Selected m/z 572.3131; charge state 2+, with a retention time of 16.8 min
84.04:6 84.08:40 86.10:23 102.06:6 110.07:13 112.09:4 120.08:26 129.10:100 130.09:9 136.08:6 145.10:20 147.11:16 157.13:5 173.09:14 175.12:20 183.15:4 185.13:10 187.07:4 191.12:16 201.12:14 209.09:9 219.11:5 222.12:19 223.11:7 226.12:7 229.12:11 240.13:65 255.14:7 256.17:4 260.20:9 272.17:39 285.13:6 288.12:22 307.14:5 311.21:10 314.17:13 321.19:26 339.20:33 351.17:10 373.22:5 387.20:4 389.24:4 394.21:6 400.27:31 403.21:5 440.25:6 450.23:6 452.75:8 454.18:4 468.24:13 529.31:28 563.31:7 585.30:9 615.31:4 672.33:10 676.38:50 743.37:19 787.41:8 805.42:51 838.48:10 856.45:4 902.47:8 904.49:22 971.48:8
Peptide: (-17.03)-QKVEFEKPR [99%]
PTMs: cyclisation to pyroglutamate on the N-terminus | Matched intensity: 58% | Bond coverage: 7 of 8 | Organism: Acetivibrio thermocellus | Neutral mass: 1142.612 Da | Order not shown by the fragments: Q1-K2
Ion assignments:
175.12,y1
272.17,y2
400.27,y3
529.31,y4
676.38,y5
805.42,y6
403.21,y6^2
904.49,y7
452.75,y7^2
240.13,b2
339.20,b3
468.24,b4
615.31,b5
255.14,y2-NH3
787.41,y6-H2O
394.21,y6-H2O^2
222.12,b2-H2O
223.11,b2-NH3
321.19,b3-H2O
450.23,b4-H2O
84.04,a1
311.21,a3
440.25,a4
563.31,precursor-H2O^2
201.12,int VE-CO
229.12,int VE
84.08,imm. K-NH3
102.06,imm. E
112.09,imm. R-NH3
120.08,imm. F

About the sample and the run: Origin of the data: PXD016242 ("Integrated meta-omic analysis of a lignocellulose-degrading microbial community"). Recorded for this sample: organism: SEM1b microbial consortium (Ruminiclostridium thermocellum, Coprothermobacter proteolyticus, Methanothermobacter thermautotrophicus and others); material: cells from culture; medium: spruce cellulose medium; time: 23 h. Enzyme used for proteolysis: trypsin. Mass spectrometer Q Exactive, fragmentation HCD.